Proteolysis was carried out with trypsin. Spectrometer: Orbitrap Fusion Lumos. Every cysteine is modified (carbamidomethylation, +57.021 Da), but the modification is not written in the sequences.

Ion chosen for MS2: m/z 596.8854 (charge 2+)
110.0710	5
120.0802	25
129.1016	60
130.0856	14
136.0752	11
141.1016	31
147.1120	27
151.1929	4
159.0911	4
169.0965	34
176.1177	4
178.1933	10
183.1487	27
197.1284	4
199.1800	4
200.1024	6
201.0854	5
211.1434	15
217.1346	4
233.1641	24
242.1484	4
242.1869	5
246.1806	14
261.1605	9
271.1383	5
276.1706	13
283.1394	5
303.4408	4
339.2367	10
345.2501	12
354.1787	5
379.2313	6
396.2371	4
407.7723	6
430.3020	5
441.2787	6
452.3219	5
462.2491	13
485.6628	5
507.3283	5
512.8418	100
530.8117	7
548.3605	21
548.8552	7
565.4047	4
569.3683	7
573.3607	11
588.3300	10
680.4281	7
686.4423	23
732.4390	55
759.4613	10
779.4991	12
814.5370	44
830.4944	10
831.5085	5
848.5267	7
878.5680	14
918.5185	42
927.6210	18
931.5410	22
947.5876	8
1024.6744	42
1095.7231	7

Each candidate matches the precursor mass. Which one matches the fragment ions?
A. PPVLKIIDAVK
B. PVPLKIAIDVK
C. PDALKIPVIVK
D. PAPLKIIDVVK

Option D. Per candidate, the matched b and y ions number 5 for A, 6 for B, 5 for C and 17 for D.

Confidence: 0.99
Ion assignments: y_1-H2O (129.10), y_1-NH3 (130.09), a_2 (141.10), y_1 (147.11), b_2 (169.10), int(PL-CO) (183.15), int(PL) (211.14), int(LK) (242.19), y_2 (246.18), int(PLK) (339.24), y_3 (345.25), b_4 (379.23), y_7²⁺ (407.77), int(PLKI) (452.32), b_5 (507.33), y_9²⁺ (512.84), y_10²⁺ (548.36), int(PLKII) (565.40), y_5 (573.36), int(PLKIID) (680.43), y_6 (686.44), y_7 (814.54), b_8-NH3 (831.51), b_8 (848.53), y_8 (927.62), b_9 (947.59), y_9 (1024.67), y_10 (1095.72)